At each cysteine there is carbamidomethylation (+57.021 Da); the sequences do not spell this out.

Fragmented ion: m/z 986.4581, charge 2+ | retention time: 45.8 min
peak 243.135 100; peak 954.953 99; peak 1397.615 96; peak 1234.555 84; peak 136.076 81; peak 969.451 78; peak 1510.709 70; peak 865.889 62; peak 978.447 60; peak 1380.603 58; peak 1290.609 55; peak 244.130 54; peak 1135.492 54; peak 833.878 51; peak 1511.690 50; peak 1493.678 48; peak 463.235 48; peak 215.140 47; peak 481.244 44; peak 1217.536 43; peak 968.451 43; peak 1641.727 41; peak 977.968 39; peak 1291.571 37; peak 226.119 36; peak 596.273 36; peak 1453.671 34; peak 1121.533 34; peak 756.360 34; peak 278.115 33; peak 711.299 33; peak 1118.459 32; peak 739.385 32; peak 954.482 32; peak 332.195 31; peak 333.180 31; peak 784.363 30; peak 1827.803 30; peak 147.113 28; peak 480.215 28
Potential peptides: no confident match
Observed mass: 1970.902 Da

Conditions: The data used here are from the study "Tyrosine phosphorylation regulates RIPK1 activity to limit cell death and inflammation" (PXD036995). Derived from Homo sapiens. Conditions of this sample: strain: HEK293T; material: cells; genotype: overexpression of Flag-tagged human RIPK1; treatment: anti-Flag pull-down of Flag-RIPK1; extract: anti-Flag immunoprecipitate, in-gel tryptic digest. The proteins underwent trypsin digestion. The instrument was Orbitrap Fusion, and the fragmentation method was HCD.